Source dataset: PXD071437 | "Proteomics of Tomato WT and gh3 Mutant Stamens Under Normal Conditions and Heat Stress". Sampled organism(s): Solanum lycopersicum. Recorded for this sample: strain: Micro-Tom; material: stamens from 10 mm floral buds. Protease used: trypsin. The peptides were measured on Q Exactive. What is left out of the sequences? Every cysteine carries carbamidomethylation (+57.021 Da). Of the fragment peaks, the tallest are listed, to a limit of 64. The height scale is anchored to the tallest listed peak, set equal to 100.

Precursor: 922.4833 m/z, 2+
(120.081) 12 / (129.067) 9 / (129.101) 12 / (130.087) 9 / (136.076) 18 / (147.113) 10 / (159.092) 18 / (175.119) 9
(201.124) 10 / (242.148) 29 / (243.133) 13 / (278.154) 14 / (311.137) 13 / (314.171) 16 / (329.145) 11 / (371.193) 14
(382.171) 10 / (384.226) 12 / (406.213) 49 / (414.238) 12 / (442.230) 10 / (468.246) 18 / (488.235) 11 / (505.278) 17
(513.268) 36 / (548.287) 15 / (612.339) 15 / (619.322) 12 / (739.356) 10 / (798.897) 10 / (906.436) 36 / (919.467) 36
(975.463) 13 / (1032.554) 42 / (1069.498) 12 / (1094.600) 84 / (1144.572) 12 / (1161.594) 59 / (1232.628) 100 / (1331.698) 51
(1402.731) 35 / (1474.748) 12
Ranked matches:
- GALEAAVAELNNSVVQMK - 0.99
Modifications: none; Chemical formula: C78H134N22O27S; Precursor error: +0.6 ppm; Matched intensity: 63%; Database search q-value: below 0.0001; Protein match: WIT1/2 N-terminal helical bundle domain-containing protein (LOC101256605, A0A3Q7I6K7); Position in protein: 403-420
Fragment matches:
b2 129.067
y1-H2O 129.101
y1-NH3 130.087
y1 147.113
b3 242.148
int. LE 243.133
y2 278.154
int. ALE 314.171
b4 371.193
y3 406.213
a5 414.238
b5 442.230
y4 505.278
b6 513.268
b7 612.339
y8 919.467
y9 1032.554
y10-NH3 1144.572
y10 1161.594
y11 1232.628
y12 1331.698
y13 1402.731